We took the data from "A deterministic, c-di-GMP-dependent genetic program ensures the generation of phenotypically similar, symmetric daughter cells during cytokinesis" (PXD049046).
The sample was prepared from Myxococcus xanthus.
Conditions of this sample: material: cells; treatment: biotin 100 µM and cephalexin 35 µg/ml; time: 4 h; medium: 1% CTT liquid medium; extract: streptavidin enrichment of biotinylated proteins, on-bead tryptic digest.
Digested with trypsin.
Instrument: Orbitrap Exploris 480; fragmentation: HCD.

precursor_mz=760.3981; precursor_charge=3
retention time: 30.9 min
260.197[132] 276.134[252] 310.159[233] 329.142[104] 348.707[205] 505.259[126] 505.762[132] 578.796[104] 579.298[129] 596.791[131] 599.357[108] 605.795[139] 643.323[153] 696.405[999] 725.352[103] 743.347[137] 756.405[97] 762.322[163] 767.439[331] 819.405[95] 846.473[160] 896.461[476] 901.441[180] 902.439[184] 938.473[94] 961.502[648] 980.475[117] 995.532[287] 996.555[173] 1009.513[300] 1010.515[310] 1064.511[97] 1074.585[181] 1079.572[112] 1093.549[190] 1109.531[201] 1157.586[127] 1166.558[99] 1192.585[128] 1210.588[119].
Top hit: AQAAK(+226.08)AELFQVEAPGPANLK, long shot
Annotated peaks: 260.197 = y2, 348.707 = y7^2+, 505.259 = b8^2+, 505.762 = b8^2+ 13C, 578.796 = b9^2+, 579.298 = b9^2+ 13C, 599.357 = y6, 696.405 = y7, 767.439 = y8, 995.532 = y10, 1009.513 = b8, 1010.515 = b18^2+